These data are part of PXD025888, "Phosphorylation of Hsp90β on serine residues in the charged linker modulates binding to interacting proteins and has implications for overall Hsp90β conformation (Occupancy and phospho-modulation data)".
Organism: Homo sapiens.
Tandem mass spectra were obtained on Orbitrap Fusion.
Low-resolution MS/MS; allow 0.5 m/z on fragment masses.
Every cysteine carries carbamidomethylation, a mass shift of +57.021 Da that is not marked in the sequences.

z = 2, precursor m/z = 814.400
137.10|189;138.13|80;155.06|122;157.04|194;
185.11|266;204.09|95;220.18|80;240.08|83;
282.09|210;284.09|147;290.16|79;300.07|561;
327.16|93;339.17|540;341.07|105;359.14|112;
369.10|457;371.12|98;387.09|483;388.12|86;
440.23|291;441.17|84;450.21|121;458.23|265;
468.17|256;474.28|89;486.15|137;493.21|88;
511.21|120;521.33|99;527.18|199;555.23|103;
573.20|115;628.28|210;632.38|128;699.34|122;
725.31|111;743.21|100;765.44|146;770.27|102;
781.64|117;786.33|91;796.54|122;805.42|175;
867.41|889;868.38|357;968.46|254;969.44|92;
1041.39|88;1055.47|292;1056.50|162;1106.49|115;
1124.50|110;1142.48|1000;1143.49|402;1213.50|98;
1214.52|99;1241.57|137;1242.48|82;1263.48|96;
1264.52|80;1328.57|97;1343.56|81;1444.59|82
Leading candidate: PSDSVSSTPAATSTPSK[+8.0142] (firm, 99%)
Modifications: a heavy SILAC label on K17
Elemental formula: C60[13C]6H110N16[15N]2O29
Share of listed intensity explained: 77%
Bond coverage: 14 of 16
Organism: Homo sapiens
Matched peaks:
* 155.06 = y1
* 339.17 = y3
* 440.23 = y4
* 527.18 = y5
* 628.28 = y6
* 699.34 = y7
* 770.27 = y8
* 867.41 = y9
* 968.46 = y10
* 1055.47 = y11
* 1142.48 = y12
* 1241.57 = y13
* 1328.57 = y14
* 185.11 = b2
* 300.07 = b3
* 387.09 = b4
* 486.15 = b5
* 573.20 = b6
* 137.10 = y1-H2O
* 1124.50 = y12-H2O
* 282.09 = b3-H2O
* 369.10 = b4-H2O
* 468.17 = b5-H2O
* 555.23 = b6-H2O
* 743.21 = b8-H2O
* 157.04 = a2
* 359.14 = a4
* 458.23 = a5
* 805.42 = prec-H2O^2
* 388.12 = b4 M+1
* 441.17 = y4 M+1
* 868.38 = y9 M+1
* 969.44 = y10 M+1
* 1056.50 = y11 M+1
* 1143.49 = y12 M+1
* 1242.48 = y13 M+1